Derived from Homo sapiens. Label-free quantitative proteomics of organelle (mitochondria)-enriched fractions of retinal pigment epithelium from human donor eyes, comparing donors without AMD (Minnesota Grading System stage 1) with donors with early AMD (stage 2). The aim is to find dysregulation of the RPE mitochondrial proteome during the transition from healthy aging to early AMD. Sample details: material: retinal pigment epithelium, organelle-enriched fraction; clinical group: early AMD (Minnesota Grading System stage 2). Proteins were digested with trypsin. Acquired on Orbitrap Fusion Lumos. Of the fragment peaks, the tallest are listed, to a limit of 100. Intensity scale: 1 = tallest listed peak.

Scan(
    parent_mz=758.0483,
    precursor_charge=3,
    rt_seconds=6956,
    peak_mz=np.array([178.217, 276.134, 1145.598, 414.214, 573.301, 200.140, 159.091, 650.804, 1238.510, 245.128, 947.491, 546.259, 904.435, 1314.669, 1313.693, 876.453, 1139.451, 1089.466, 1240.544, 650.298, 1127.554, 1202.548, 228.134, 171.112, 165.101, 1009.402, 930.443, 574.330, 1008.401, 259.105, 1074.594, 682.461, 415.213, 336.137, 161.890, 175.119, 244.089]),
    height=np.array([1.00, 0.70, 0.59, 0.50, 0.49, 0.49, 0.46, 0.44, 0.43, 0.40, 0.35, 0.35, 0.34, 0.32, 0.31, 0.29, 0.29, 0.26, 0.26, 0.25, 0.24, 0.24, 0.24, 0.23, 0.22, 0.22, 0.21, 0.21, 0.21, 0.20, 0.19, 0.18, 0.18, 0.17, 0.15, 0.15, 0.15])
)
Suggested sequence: NLWPFVSDPAPTASSQAAVSAR (prob. 90%)
Modified residues: none
Calculated monoisotopic mass: 2271.1284 Da
Error: -2.3 ppm
Protein match: Syntaxin-binding protein 2 (STXBP2, Q15833)
Position in protein: 494-515
Taxon: Homo sapiens
Measured neutral mass: 2271.123 Da
Annotated peaks: 159.091 (W immonium), 175.119 (y1), 200.140 (a2), 228.134 (b2), 414.214 (b3), 546.259 (internal PFVSD), 573.301 (y12(2+)), 574.330 (y6), 876.453 (y9), 947.491 (y10), 1127.554 (b10), 1145.598 (y12), 1313.693 (y14)